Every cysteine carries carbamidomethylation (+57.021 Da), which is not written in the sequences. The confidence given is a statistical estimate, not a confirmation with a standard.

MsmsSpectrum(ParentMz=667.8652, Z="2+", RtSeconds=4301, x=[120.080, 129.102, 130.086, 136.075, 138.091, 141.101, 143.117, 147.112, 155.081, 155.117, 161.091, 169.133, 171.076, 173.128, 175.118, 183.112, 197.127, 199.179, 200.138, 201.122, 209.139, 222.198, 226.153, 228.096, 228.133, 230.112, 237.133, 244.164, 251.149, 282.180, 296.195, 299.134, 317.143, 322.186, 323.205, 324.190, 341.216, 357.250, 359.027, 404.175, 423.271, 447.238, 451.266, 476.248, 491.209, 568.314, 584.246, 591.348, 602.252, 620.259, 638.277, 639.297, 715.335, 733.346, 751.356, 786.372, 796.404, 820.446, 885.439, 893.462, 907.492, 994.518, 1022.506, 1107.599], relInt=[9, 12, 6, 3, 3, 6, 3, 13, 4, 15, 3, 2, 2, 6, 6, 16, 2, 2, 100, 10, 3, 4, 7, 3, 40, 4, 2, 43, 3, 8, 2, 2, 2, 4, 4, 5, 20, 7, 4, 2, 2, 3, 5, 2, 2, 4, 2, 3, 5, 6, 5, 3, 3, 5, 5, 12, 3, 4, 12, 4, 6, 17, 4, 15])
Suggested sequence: NLLSSTQSFIPK
Chance of being right: 99%
Modified residues: none
Calculated monoisotopic mass: 1333.7242 Da
Precursor mass error: -6.2 ppm
From protein: Regulation of nuclear pre-mRNA domain-containing protein 2 (Rprd2, Q6NXI6)
Species: Mus musculus
Residues the ladder does not order: N1-L2, T6-Q7, S8-F9
Annotated peaks:
* 147.112 = y1
* 244.164 = y2
* 357.250 = y3
* 591.348 = y5
* 820.446 = y7
* 907.492 = y8
* 994.518 = y9
* 1107.599 = y10
* 228.133 = b2
* 341.216 = b3
* 129.102 = y1-H2O
* 130.086 = y1-NH3
* 226.153 = y2-H2O
* 323.205 = b3-H2O
* 324.190 = b3-NH3
* 200.138 = a2
* 173.128 = int LS-CO
* 183.112 = int LS-H2O
* 201.122 = int LS
* 230.112 = int TQ
* 299.134 = int STQ-H2O
* 317.143 = int STQ
* 404.175 = int SSTQ
* 476.248 = int QSFI
* 120.080 = imm(F)

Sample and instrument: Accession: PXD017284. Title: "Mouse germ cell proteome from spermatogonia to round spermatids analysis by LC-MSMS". The sample under study is from Mus musculus. Protease for the digest: trypsin. Spectra were recorded on Q Exactive HF using HCD fragmentation.